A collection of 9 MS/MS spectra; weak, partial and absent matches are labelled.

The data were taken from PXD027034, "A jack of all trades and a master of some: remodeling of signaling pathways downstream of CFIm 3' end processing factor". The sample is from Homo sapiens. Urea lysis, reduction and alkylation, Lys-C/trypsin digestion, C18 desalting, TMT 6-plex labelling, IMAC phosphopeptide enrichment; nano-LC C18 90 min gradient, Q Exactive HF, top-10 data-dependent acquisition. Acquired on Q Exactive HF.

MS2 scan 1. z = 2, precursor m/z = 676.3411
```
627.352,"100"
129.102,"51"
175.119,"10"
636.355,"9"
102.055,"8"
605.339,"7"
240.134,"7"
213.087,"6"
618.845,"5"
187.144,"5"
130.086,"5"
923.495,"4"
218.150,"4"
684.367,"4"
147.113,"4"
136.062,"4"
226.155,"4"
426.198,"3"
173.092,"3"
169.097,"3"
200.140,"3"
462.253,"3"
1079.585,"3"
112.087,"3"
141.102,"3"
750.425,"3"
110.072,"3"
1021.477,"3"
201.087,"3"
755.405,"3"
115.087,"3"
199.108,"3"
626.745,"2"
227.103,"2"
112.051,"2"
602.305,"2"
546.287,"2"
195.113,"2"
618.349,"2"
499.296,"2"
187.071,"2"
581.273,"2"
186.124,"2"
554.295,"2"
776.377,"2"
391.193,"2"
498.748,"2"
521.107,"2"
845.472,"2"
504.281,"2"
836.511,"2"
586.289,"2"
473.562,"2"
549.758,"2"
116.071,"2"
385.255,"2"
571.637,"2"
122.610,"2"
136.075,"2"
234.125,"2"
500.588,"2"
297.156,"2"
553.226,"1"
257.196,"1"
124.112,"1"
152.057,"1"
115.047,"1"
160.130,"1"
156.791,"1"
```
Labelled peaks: E immonium = 102.06 | R-NH3 immonium = 112.09 | y1 = 175.12 | a2 = 187.14 | y3 = 391.19 | b4 = 499.30 | y4 = 504.28 | precursor-H3PO4^2 = 627.35 | y6-H3PO4 = 684.37 | b7-H3PO4 = 750.43 | y7-H3PO4 = 755.41 | b10-H3PO4 = 1079.59
Possible peptides:
1. TLQRAPT(+79.97)ISER [firm]
Backbone bonds with an ion: 4 of 10

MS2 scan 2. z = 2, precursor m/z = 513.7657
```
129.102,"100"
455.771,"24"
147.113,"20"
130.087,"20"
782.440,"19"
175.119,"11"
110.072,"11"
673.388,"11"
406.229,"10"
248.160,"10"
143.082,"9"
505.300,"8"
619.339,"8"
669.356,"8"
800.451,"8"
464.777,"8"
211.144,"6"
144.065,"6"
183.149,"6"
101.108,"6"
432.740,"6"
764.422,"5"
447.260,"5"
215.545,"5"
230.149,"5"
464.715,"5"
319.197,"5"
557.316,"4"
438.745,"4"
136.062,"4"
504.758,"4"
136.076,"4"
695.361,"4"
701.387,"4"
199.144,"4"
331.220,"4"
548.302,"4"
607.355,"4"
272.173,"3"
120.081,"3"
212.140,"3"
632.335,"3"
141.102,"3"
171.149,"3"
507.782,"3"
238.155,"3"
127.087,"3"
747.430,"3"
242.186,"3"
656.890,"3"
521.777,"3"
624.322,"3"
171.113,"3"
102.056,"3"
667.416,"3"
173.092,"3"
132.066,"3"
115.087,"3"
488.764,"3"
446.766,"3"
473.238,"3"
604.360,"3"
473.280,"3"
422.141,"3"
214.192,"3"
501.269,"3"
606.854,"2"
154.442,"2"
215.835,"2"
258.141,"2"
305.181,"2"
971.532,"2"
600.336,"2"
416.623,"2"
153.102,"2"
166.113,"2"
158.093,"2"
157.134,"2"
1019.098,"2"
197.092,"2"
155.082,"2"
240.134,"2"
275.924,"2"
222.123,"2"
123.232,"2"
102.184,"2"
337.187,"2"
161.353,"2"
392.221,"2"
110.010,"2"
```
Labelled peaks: a1 = 101.11 | E immonium = 102.06 | y1-H2O = 129.10 | y1-NH3 = 130.09 | y1 = 147.11 | a2 = 230.15 | y4^2 = 238.16 | b2-H2O = 240.13 | y2 = 248.16 | b2 = 258.14 | b3-NH3 = 422.14 | precursor-H3PO4^2 = 464.78 | precursor-H2O^2 = 504.76 | b7-H3PO4 = 782.44 | y7-H3PO4 = 800.45
Possible peptides:
1. KET(+79.97)ILNTK [good]
2. KETILNT(+79.97)K [speculative]
Backbone bonds with an ion: 4 of 7

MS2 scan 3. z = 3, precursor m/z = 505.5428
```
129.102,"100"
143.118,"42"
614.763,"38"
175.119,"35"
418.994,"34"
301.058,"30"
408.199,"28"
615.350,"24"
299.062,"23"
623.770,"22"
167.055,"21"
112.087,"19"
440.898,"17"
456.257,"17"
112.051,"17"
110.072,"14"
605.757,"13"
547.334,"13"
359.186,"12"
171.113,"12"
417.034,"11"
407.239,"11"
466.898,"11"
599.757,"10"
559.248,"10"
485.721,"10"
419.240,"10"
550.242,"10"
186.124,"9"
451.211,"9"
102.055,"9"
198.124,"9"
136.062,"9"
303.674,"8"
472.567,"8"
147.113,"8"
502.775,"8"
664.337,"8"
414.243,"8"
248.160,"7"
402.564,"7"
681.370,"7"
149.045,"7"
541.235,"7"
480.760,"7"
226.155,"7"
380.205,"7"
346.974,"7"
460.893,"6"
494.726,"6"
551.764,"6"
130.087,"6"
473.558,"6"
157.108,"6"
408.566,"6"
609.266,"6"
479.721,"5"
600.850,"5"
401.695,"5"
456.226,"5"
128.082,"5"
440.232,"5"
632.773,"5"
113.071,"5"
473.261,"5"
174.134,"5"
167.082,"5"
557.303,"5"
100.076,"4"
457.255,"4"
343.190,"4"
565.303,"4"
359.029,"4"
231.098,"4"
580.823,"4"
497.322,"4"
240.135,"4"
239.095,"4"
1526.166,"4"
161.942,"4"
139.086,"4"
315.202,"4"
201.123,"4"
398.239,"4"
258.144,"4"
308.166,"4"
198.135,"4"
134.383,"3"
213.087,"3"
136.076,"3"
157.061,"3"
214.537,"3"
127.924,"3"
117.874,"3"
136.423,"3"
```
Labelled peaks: E immonium = 102.06 | R-NH3 immonium = 112.09 | a2 = 143.12 | y1-H2O = 157.11 | b2 = 171.11 | y1 = 175.12 | y5^2 = 359.19 | y6-NH3^2 = 408.20 | y7-H3PO4^2 = 451.21 | y8-H3PO4^2 = 494.73 | y9-H3PO4^2 = 559.25 | y10-H3PO4^2 = 623.77
Possible peptides:
1. AVEESS(+79.97)DEERQR [good]
2. AVEES(+79.97)SDEERQR [speculative]
Backbone bonds with an ion: 3 of 11

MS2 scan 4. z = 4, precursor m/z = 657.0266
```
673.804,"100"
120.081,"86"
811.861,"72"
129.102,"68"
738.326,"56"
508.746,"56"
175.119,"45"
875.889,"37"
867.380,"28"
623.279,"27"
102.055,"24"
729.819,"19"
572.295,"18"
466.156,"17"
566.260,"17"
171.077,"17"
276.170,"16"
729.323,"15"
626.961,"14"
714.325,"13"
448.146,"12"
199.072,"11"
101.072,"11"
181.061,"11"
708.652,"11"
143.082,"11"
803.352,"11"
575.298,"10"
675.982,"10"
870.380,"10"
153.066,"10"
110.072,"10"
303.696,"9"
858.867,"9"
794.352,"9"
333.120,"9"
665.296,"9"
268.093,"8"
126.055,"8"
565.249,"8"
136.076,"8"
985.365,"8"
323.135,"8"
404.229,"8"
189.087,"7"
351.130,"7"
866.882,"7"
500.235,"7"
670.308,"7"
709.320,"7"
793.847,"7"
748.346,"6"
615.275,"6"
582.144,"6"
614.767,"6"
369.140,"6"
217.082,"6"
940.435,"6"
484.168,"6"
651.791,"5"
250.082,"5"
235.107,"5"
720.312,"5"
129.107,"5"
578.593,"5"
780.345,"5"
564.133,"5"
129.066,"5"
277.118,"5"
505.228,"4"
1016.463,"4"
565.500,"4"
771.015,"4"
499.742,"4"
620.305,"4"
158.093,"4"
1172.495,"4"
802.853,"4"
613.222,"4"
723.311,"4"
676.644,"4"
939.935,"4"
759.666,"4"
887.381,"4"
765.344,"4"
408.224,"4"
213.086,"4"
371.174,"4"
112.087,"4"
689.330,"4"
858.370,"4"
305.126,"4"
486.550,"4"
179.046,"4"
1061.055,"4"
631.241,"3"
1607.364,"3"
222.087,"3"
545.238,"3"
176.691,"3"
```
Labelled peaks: Q immonium = 101.07 | a1 = 102.06 | H immonium = 110.07 | R-NH3 immonium = 112.09 | F immonium = 120.08 | Y immonium = 136.08 | y1-NH3 = 158.09 | y1 = 175.12 | a2 = 189.09 | b2-H2O = 199.07 | b2 = 217.08 | FK internal = 276.17 | FE internal = 277.12 | FKQ internal = 404.23 | y7-NH3^2 = 500.24 | y7^2 = 508.75 | y8^2 = 566.26 | y4 = 572.30 | b5-H2O = 582.14 | y9-NH3^2 = 614.77 | y9-NH3^2+i = 615.28 | y9^2 = 623.28 | y14^3 = 626.96 | b10-H2O^2 = 631.24 | y10-NH3^2 = 665.30 | y10^2 = 673.80 | y15^3 = 675.98 | y16^3 = 714.33 | y11-H2O^2 = 729.32 | y11-NH3^2 = 729.82 | y11^2 = 738.33 | y12-H2O^2 = 802.85 | y12-NH3^2 = 803.35 | y12^2 = 811.86 | y13-H2O^2 = 866.88 | y13-NH3^2 = 867.38 | y13^2 = 875.89 | y14^2 = 939.94 | y14^2+i = 940.44 | b8-H2O = 985.37
Possible peptides:
1. ESS(+79.97)TDFKQFETNDQC(+57.02)RPYHR [tentative]
2. ESST(+79.97)DFKQFETNDQC(+57.02)RPYHR [speculative]
3. ES(+79.97)STDFKQFETNDQC(+57.02)RPYHR [speculative]

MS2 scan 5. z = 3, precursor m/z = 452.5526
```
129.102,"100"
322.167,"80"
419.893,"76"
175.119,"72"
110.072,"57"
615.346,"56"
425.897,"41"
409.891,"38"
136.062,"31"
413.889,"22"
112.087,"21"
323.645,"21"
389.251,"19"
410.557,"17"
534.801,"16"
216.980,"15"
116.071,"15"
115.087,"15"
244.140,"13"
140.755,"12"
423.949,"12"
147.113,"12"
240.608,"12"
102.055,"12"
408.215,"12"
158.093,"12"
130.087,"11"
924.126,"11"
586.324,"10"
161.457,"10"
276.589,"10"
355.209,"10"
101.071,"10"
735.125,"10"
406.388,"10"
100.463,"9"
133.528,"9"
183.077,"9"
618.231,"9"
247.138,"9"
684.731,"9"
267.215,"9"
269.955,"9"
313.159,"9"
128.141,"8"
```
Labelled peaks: none
Possible peptides: no peptide assigned

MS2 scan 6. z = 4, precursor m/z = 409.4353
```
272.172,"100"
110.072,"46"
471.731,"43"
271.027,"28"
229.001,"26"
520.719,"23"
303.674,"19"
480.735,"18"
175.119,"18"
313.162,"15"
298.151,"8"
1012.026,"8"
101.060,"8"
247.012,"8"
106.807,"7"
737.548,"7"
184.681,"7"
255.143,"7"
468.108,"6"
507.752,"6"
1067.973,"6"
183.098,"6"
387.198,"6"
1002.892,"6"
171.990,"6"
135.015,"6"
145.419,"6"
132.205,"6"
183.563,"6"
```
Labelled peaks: none
Possible peptides: not identified

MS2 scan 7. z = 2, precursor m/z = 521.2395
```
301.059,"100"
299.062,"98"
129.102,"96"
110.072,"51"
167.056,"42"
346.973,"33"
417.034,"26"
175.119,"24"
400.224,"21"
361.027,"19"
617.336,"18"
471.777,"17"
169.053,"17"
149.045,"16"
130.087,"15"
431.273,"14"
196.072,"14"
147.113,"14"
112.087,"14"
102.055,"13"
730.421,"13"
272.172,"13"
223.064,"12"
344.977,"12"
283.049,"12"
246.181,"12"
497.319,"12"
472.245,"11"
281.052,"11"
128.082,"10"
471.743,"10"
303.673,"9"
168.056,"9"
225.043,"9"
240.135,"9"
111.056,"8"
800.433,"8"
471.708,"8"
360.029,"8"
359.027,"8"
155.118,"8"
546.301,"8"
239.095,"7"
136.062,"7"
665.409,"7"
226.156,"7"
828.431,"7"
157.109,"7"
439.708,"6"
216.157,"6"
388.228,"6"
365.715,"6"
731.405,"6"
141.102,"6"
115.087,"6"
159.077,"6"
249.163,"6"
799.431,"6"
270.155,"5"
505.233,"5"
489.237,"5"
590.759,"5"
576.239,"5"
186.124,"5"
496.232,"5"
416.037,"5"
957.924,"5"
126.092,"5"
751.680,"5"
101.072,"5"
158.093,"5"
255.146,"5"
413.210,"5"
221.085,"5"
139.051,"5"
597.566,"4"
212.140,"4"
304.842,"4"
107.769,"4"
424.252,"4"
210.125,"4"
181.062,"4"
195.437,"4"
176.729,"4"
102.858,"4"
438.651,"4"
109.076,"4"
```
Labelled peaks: none
Possible peptides: unidentified

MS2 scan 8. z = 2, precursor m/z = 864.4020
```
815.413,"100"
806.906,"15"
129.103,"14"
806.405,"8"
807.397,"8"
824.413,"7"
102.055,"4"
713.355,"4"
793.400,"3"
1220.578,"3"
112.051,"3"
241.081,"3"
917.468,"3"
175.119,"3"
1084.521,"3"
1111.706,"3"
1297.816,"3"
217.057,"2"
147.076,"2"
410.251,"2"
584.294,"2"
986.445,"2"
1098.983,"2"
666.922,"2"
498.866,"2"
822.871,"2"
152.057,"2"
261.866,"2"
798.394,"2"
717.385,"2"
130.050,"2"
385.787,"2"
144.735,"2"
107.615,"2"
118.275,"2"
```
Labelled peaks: none
Possible peptides: unidentified

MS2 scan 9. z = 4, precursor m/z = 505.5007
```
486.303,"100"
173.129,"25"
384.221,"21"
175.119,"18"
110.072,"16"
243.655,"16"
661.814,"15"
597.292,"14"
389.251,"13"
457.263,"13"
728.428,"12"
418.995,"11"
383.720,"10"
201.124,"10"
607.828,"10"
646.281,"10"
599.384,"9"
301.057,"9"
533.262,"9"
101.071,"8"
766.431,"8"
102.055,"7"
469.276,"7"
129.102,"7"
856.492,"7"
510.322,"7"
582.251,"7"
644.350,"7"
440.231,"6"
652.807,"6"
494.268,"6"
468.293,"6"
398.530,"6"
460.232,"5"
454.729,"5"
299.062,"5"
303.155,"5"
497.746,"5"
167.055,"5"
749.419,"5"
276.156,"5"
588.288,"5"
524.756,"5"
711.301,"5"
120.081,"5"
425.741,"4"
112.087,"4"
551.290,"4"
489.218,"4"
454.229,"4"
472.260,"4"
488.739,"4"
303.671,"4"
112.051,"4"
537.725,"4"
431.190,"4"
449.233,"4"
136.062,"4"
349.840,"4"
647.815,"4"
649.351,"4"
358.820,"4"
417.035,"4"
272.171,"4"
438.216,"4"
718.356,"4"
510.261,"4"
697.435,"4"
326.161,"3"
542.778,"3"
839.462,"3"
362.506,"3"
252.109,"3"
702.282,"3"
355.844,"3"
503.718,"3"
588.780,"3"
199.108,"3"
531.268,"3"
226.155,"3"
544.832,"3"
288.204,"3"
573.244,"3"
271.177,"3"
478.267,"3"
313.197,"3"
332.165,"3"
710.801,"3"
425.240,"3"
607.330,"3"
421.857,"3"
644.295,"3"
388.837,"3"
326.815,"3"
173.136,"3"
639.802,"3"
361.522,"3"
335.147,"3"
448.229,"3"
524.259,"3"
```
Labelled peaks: Q immonium = 101.07 | E immonium = 102.06 | H immonium = 110.07 | R-NH3 immonium = 112.09 | y1 = 175.12 | PT internal = 199.11 | y4^2 = 243.66 | y2-NH3 = 271.18 | y2 = 288.20 | y3 = 389.25 | b12^3 = 431.19 | b9-H3PO4^2 = 454.23 | y4-H2O = 468.29 | y4-NH3 = 469.28 | y4 = 486.30 | b10-H3PO4^2 = 497.75 | b11-H3PO4^2 = 533.26 | b10-H2O^2 = 537.73 | b11-H2O^2 = 573.24 | b11^2 = 582.25 | b12-H3PO4^2 = 597.29 | y5 = 599.38 | b6 = 644.35 | b12^2 = 646.28 | b13-H3PO4^2 = 661.81 | b13-NH3^2 = 702.28 | b13^2 = 710.80 | b13^2+i = 711.30 | b14-H3PO4^2 = 718.36 | y6 = 728.43 | y7-NH3 = 839.46 | y7 = 856.49
Possible peptides:
1. RKNSTGS(+79.97)GHSAQELPTIR [fair]
2. RKNSTGSGHS(+79.97)AQELPTIR [speculative]
3. RKNS(+79.97)TGSGHSAQELPTIR [speculative]
4. RKNST(+79.97)GSGHSAQELPTIR [speculative]